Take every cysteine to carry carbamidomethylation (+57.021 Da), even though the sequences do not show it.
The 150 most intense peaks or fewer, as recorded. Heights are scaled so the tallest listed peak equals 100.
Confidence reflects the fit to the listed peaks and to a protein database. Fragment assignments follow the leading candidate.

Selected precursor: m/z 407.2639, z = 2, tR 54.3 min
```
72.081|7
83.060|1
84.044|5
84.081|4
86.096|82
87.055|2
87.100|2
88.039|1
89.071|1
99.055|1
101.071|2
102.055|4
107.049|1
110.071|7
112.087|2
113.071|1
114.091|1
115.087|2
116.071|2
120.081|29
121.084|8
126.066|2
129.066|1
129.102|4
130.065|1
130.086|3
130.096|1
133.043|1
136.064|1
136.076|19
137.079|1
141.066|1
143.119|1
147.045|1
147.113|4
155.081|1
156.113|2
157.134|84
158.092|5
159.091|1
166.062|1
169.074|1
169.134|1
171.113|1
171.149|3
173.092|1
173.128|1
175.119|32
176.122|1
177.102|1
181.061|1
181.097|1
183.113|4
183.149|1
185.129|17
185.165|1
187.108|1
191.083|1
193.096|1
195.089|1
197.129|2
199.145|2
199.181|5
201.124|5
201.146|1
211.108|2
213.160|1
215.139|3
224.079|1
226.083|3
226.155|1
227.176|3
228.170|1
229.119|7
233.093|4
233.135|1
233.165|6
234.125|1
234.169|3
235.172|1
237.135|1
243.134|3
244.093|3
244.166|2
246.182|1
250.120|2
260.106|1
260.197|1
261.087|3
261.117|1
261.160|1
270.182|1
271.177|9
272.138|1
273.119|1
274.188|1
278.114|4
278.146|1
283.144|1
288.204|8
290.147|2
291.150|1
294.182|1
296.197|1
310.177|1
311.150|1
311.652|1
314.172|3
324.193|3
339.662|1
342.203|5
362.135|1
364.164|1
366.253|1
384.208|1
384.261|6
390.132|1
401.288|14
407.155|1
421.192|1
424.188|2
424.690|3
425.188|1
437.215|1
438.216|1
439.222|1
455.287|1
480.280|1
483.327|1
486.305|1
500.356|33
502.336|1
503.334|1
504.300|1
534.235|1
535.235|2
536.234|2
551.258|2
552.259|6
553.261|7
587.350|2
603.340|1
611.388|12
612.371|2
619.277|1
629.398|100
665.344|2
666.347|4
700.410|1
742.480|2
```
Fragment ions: y1+ +R 175.119 | y2+ +I 288.204 | y3+ +L 401.288 | y4+ +V 500.356 | y5+ +E 629.398 | y6+ +I 742.480 | b2+ +AI 185.129 | b3+ +E 314.172 | y1-NH3+ 158.092 | y2-NH3+ 271.177 | y3-NH3+ 384.261 | y4-NH3+ 483.327 | y5-H2O+ 611.388 | y5-NH3+ 612.371 | a2+ 157.134 | int VL-CO 185.165 | int LI-CO 199.181 | int EV-CO 201.124 | int EV-H2O 211.108 | int VL 213.160 | int IE-CO 215.139 | int LI 227.176 | int EV 229.119 | int IE 243.134 | int IEV-H2O 324.193 | int IEV 342.203 | int IEVL 455.287 | Imm-V 72.081 | Imm-E-H2O 84.044 | Imm-L/I 86.096 | Imm-E 102.055 | Imm-R-NH3 112.087 | Imm-L/I isotope 87.100 | y1+ isotope 176.122
Matches:
1) AIEVLIR (0.70)
2) AIEVLLR (0.25)

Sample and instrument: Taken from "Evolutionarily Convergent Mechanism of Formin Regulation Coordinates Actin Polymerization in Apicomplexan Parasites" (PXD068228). Organism(s): Toxoplasma gondii ME49. Sample details: strain: ME49; extract: in-gel tryptic digest. For digestion, trypsin was used. Mass spectrometer: Orbitrap Eclipse.